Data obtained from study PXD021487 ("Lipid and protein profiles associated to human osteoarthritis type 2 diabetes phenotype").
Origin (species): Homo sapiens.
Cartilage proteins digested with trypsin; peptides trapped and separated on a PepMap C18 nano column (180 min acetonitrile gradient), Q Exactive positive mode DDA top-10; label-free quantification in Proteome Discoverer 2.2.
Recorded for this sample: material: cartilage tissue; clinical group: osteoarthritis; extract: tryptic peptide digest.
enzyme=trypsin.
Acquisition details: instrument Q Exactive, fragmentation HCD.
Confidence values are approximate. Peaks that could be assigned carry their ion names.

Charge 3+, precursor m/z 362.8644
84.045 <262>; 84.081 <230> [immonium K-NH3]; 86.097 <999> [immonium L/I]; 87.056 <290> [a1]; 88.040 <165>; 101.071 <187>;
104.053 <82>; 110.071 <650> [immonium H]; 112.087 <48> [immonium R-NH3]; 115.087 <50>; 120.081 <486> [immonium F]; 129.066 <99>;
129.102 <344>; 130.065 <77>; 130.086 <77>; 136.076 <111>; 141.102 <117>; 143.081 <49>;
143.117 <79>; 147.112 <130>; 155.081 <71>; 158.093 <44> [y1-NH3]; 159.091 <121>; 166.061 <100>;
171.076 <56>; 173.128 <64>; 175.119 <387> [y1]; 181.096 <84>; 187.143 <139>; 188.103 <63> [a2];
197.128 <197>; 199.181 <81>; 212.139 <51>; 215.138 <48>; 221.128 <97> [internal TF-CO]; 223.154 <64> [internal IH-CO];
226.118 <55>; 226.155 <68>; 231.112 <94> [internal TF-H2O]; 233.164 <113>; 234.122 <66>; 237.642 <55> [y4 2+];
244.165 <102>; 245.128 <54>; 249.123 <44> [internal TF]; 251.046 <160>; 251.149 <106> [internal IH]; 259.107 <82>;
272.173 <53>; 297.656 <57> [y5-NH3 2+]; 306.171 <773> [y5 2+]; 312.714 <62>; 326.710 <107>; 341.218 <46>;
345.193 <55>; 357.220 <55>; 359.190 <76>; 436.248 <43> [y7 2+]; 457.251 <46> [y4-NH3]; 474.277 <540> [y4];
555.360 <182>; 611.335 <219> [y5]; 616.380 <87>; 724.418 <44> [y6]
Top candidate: NTFIHGNKR
Confidence: near certain
Monoisotopic mass: 1085.5730 Da
Intensity explained: 56%
Bonds covered: 5 of 8
Protein match: Angiogenin (ANG, P03950)
Specificity: one end was not made by the enzyme
Order not shown by the fragments: N1-T2, G6-K8